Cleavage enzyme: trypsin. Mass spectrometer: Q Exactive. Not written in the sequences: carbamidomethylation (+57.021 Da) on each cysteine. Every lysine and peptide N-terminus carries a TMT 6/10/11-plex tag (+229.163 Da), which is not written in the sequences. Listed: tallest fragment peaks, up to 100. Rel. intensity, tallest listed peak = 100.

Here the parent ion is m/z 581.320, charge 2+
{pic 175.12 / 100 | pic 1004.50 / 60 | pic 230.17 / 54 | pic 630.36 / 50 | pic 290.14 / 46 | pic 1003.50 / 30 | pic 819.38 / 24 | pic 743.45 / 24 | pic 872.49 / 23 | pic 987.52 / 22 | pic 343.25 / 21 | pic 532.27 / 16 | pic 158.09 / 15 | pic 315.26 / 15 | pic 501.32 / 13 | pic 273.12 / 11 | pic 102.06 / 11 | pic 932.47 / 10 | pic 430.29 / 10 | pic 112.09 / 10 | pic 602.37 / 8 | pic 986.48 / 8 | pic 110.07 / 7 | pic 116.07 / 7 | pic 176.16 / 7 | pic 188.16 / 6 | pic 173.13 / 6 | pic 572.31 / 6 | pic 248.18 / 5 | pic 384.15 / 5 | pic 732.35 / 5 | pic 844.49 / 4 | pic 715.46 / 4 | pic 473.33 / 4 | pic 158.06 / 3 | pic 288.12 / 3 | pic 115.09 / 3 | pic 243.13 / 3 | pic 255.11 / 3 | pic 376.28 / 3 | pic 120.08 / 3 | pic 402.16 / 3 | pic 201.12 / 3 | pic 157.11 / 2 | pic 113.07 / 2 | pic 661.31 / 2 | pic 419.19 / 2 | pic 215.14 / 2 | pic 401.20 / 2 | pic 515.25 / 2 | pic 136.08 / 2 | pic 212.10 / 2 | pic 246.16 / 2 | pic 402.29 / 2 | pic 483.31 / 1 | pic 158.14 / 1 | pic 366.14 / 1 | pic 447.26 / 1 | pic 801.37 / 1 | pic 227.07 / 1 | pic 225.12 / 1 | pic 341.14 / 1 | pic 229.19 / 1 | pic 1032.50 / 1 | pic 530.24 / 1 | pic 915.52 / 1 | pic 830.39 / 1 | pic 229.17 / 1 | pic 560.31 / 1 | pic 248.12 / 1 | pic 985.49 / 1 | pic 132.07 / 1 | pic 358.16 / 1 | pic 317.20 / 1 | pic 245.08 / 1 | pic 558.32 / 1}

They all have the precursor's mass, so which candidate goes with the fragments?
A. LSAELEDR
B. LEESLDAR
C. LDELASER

A, that is, LSAELEDR.

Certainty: firm
Ions assigned:
102.06 imm. E
112.09 imm. R-17
157.11 y1-18
158.09 y1-17
175.12 y1
215.14 int EL-28
225.12 int EL-18
227.07 int ED-18
230.17 cleaved tag
243.13 int EL
245.08 int ED
273.12 y2-17
288.12 int SAE
290.14 y2
315.26 a1
343.25 b1
358.16 int LED
401.20 int SAEL
402.16 y3-17
402.29 a2
419.19 y3
430.29 b2
473.33 a3
483.31 b3-18
501.32 b3
515.25 y4-17
532.27 y4
572.31 parent-18^2
602.37 a4
630.36 b4
661.31 y5
715.46 a5
732.35 y6
743.45 b5
801.37 y7-18
819.38 y7
844.49 a6
872.49 b6
987.52 b7